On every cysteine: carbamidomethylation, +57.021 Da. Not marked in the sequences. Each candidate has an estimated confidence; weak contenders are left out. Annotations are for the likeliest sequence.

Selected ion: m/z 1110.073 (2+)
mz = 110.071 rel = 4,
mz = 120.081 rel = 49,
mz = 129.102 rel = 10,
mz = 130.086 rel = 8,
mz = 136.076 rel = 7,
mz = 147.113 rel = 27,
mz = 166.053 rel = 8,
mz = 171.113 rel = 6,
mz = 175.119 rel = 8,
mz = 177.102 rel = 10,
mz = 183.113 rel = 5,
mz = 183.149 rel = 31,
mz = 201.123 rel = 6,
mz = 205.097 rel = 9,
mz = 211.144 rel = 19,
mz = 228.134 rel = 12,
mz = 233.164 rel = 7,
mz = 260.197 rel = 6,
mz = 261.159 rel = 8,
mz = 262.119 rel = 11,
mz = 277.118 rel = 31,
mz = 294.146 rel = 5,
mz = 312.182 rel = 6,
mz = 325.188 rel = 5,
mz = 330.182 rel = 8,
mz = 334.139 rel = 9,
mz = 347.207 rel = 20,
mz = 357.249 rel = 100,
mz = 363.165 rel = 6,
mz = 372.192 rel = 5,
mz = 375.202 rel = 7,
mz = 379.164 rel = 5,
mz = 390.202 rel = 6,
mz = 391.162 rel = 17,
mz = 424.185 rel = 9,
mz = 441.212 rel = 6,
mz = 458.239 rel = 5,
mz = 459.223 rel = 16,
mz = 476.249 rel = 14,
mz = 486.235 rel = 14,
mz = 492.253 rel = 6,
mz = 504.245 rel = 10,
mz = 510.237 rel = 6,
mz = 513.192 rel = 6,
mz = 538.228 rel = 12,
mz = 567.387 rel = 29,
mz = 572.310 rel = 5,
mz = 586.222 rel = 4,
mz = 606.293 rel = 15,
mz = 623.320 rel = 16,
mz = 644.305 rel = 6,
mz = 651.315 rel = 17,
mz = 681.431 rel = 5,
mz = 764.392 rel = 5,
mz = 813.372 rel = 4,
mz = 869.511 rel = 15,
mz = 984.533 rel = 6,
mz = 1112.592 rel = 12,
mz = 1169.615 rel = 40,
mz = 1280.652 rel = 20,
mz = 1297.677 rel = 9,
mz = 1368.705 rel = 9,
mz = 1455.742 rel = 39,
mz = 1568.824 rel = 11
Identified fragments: y1 at 147.11 | y2 at 260.20 | y3 at 357.25 | y5 at 567.39 | y6 at 681.43 | y8 at 869.51 | y9 at 984.53 | y11 at 1112.59 | y12 at 1169.62 | y13 at 1297.68 | y14 at 1368.71 | y15 at 1455.74 | y16 at 1568.82 | b2 at 171.11 | b3 at 228.13 | b4 at 375.20 | b5 at 504.25 | b6 at 651.32 | b7 at 764.39 | y1-H2O at 129.10 | y1-NH3 at 130.09 | y13-NH3 at 1280.65 | b5-H2O at 486.24 | a4 at 347.21 | a5 at 476.25 | a6 at 623.32 | internal GF-CO at 177.10 | internal LS-H2O at 183.11 | internal PI-CO at 183.15 | internal LS at 201.12 | internal GF at 205.10 | internal PI at 211.14 | internal FL-CO at 233.16 | internal FL at 261.16 | internal GGF at 262.12 | internal FE at 277.12 | internal NPI at 325.19 | internal GFE at 334.14 | internal EFL-H2O at 372.19 | internal EFL at 390.20 | internal GGFE at 391.16 | internal FEF at 424.19 | imm F at 120.08
Peptide call: LGGFEFLSAQGGADTSNPIPIK
How sure: 99%
Modifications: none
Molecular formula: C100H155N25O32
Share of listed intensity explained: 83%
Cleavages seen: 17 of 21
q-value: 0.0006
Source protein: N-terminal kinase-like protein (LOC118275286, A0A2H1W7J0)

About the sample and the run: Species listed for the study: Spodoptera frugiperda and Trichoplusia ni. Experimental condition: strain: Sf21; material: cells; extract: tryptic peptides, high pH reversed-phase prefractionated; method: MaxQuant Andromeda peak list, HCD FTMS. The digest was prepared with trypsin. Fragment peaks have been charge-reduced to 1+ wherever their charge could be determined.